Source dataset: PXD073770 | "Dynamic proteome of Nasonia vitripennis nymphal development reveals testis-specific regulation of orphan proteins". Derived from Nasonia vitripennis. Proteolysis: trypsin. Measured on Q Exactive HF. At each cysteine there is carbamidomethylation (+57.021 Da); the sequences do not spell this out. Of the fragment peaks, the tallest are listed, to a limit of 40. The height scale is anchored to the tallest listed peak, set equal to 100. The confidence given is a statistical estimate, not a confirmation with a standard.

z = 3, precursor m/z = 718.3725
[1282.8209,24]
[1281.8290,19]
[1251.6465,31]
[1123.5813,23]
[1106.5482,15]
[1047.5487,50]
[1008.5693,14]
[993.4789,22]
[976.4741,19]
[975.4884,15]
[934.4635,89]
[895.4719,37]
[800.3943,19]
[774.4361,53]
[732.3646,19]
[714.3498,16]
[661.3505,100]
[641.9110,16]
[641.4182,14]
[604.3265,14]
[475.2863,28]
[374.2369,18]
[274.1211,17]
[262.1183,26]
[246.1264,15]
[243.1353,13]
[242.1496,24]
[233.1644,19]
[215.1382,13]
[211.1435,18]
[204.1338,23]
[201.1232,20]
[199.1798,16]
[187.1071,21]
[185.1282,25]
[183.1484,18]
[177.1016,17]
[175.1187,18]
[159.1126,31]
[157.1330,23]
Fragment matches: 204.1338 y2 +GK, 159.1126 y3++ +L, 374.2369 y4 +G, 475.2863 y5 +T, 604.3265 y6 +E, 661.3505 y7 +G, 774.4361 y8 +I, 934.4635 y9 +C, 1047.5487 y10 +L, 187.1071 b2 +SV, 732.3646 b7, 993.4789 b9 +FN, 975.4884 y18-NH3++, 714.3498 b7-H2O, 246.1264 internal-LC-CO, 262.1183 internal-FN, 274.1211 internal-LC
Possible identities:
1) SVQNGFVFNILCIGETGLGK: very strong, 99%
Modifications: only the fixed ones
Error: -1.4 ppm
Intensity explained: 55%
From protein: Septin (A0A7M7Q455)
Location: 37-56
Organism: Nasonia vitripennis
Observed mass: 2152.096 Da
Residues the ladder does not order: S1-V2, Q3-V7, F8-N9, G19-K20